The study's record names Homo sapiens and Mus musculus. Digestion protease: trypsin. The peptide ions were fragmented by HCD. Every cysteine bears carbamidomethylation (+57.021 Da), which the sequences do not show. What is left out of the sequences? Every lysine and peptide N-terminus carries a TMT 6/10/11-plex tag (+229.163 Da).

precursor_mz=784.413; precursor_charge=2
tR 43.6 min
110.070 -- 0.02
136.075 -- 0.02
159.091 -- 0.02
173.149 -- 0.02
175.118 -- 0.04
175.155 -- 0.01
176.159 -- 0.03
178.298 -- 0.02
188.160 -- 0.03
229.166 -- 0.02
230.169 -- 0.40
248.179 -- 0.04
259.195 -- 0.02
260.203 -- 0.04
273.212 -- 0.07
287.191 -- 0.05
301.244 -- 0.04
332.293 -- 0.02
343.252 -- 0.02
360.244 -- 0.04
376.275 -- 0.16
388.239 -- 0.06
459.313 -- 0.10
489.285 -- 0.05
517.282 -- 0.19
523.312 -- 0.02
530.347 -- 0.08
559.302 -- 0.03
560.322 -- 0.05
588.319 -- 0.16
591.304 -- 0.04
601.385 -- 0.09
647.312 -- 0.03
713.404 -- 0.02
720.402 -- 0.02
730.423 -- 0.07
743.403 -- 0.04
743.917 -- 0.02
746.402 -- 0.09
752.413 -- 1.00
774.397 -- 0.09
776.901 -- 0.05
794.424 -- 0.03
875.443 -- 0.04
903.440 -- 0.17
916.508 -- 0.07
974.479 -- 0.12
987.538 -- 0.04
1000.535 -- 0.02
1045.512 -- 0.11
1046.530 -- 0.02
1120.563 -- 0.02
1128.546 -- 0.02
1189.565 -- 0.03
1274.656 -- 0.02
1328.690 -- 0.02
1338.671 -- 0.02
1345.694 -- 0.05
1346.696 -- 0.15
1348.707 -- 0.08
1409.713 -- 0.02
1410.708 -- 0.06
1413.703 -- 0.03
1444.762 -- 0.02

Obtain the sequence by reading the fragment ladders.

The precursor ion at m/z 784.413 carries charge 2+, so its neutral mass is 1566.811 Da.

y series read C-terminus first; origin at water plus a proton (19.018):
y1 376.275: +357.257 = K(+229.16)
y2 523.312: +147.037 = M(+15.99)
y? 794.424: +271.112 = possibly D + R (order not shown)
From: last y ion; to: whole peptide (MH+); difference: 773.39 = residues left unassigned

With a proton (1.007) as the starting point, the b ladder from the N-terminus reads:
b1 287.191: +286.184 = G with the terminal +229.16
b2 388.239: +101.048 = T
b3 517.282: +129.043 = E
b4 588.319: +71.037 = A
b5 774.397: +186.078 = W
b6 903.440: +129.043 = E
b7 974.479: +71.039 = A
b8 1045.512: +71.033 = A
Gap from the last b ion to MH+ - H2O: 504.30 = possibly K(+229.16) + M(+15.99) (order not shown)

GTEAWEAAM[+15.9949]K matches; calculated mass 1566.812 Da.

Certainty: very high, 99%
Peak labels:
  376.275 y1
  523.312 y2
  794.424 y5
  287.191 b1
  388.239 b2
  517.282 b3
  588.319 b4
  774.397 b5
  903.440 b6
  974.479 b7
  1045.512 b8
  459.313 y2-CH4SO
  530.347 y3-CH4SO
  601.385 y4-CH4SO
  916.508 y6-CH4SO
  987.538 y7-CH4SO
  1128.546 b9-CH4SO
  259.195 a1
  360.244 a2
  489.285 a3
  560.322 a4
  746.402 a5
  875.443 a6
  752.413 precursor-CH4SO^2
  159.091 imm. W
  230.169 cleaved tag